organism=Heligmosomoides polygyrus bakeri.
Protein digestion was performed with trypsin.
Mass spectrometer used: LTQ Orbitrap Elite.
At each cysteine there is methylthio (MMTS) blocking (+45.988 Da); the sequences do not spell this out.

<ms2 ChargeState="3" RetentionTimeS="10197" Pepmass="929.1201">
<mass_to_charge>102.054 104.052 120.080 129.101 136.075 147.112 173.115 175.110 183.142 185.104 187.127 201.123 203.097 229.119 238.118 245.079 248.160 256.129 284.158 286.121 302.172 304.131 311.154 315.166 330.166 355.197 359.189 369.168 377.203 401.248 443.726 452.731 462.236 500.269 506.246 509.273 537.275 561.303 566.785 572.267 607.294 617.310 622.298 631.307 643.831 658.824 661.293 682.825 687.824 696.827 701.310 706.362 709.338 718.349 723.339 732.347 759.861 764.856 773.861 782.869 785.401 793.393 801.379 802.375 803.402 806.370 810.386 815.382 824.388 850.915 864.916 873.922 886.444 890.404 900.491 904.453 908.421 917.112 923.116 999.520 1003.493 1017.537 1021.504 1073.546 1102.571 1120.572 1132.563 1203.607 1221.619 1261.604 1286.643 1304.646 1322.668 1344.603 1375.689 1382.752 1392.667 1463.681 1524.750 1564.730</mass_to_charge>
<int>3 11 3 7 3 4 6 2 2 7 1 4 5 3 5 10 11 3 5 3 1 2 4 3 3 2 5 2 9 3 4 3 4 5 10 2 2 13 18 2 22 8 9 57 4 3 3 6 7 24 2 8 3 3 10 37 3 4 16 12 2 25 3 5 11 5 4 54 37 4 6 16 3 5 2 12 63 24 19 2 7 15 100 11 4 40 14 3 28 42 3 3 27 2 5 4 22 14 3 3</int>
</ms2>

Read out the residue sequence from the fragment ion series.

The neutral mass is 2784.338 Da for the 3+ precursor at m/z 929.1201.

y ladder as read from the C-terminus, with water plus a proton (19.018) as the base:
y1 147.112: +128.094 = K
y2 248.160: +101.048 = T
y3 377.203: +129.043 = E
y4 506.246: +129.043 = E
y5 607.294: +101.048 = T
y6 706.362: +99.068 = V
y7 793.393: +87.031 = S
y8 908.421: +115.028 = D
y9 1021.504: +113.083 = L/I
y10 1120.572: +99.068 = V
y11 1221.619: +101.047 = T
y12 1322.668: +101.049 = T
y14 1524.750: +202.082 = tentatively A + M, or T + T, order unknown
Whole peptide (MH+) minus the last y ion: 1260.60 = an unassigned stretch

Beginning at a proton (1.007), read the b ions from the N-terminus:
b(n) 315.166: +314.159 = tentatively K + W, order unknown
b(n) 462.236: +147.070 = F
b(n) 561.303: +99.067 = V
b(n) 803.402: +242.099 = tentatively N + Q, order unknown
b(n) 904.453: +101.051 = T
b(n) 1017.537: +113.084 = L/I
b(n) 1132.563: +115.026 = D
b(n) 1261.604: +129.041 = E
b(n) 1463.681: +202.077 = tentatively A + M, or D + S, or T + T, order unknown
b(n) 1564.730: +101.049 = T

Putting the steps together: [gap 314.159]FV[gap 242.099]TLDE[gap 202.077]TTVLDSVTEETK. This is not a full sequence. Leu and Ile weigh the same, so both are written L.

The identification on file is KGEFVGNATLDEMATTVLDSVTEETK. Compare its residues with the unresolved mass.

314.159 Da is KGE, whose residues add up to 314.159.
242.099 Da is GNA, whose residues add up to 242.102.
202.077 Da is MA, whose residues add up to 202.078.
Peptide mass: 2784.338 Da (calculated).

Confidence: firm
Peak identities: 102.054 immonium E; 104.052 immonium M; 120.080 immonium F; 129.101 y1-H2O; 147.112 y1; 201.123 int TV; 229.119 int LD; 245.079 int DE; 248.160 y2; 284.158 int TTV-H2O; 286.121 int MAT-H2O; 302.172 int TTV; 304.131 int MAT; 315.166 b3; 330.166 int TLD; 359.189 y3-H2O; 377.203 y3; 443.726 b9-H2O++; 452.731 b9++; 462.236 b4; 500.269 b10-H2O++; 506.246 y4; 509.273 b10++; 561.303 b5; 566.785 b11++; 607.294 y5; 622.298 b12-H2O++; 631.307 b12++; 687.824 b13-H2O++; 696.827 b13++; 706.362 y6; 723.339 b14-H2O++; 732.347 b14++; 773.861 b15-H2O++; 782.869 b15++; 785.401 b8-H2O; 793.393 y7; 803.402 b8; 824.388 b16-H2O++; 873.922 b17-H2O++; 886.444 b9-H2O; 890.404 y8-H2O; 904.453 b9; 908.421 y8; 923.116 precursor-H2O+++; 999.520 b10-H2O; 1003.493 y9-H2O; 1017.537 b10; 1021.504 y9; 1102.571 y10-H2O; 1120.572 y10; 1132.563 b11; 1203.607 y11-H2O; 1221.619 y11; 1261.604 b12; 1304.646 y12-H2O; 1322.668 y12; 1375.689 y13-H2O; 1463.681 b14; 1524.750 y14; 1564.730 b15